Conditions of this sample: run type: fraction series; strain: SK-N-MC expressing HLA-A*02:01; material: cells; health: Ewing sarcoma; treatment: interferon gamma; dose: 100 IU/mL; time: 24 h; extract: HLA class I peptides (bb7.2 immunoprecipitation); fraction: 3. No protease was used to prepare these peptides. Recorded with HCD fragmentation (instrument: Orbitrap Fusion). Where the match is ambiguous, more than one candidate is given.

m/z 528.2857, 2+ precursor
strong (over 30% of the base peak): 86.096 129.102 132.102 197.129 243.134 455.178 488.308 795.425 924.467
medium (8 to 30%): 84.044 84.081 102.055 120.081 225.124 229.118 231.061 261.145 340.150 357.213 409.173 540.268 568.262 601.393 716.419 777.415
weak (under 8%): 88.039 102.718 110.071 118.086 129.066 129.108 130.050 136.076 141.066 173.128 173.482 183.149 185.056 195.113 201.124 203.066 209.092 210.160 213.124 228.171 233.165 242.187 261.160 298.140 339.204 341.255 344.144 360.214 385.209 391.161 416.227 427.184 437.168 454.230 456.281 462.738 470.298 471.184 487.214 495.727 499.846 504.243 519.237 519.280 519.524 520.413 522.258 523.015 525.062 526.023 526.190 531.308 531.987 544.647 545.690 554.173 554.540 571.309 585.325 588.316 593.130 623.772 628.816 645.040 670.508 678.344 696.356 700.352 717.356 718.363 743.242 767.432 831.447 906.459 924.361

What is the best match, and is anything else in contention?
[-17.0265]-QLDDLKVEL, confident

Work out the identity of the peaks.
imm. L/I (86.096), b8 (924.467), y1 (132.102), b4 (455.178), b7 (795.425), a2 (197.129), y4 (488.308), y2-H2O (243.134), imm. K-NH3 (84.081), b5 (568.262), b2 (225.124), a1 (84.044), imm. E (102.055), b3 (340.150), a5 (540.268), b7-H2O (777.415), y2 (261.145), y5 (601.393), int. LD (229.118), int. DD (231.061), int. DLK (357.213), y6 (716.419), imm. D (88.039), y4-H2O (470.298), b8^2 (462.738), int. LD-CO (201.124), y7 (831.447), b6 (696.356), b4-H2O (437.168), y7^2 (416.227), b8-H2O (906.459), y3 (360.214), int. LK (242.187), a4 (427.184), precursor-H2O^2 (519.280), b6-H2O (678.344), int. DLKV (456.281), a7 (767.432), int. KV (228.171), int. DD-CO (203.066), int. LKV (341.255), int. LDD (344.144)

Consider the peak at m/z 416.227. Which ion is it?
For m/z 416.227, the assignment is y7^2: the last 7 residues (DDLKVEL), charge 2+.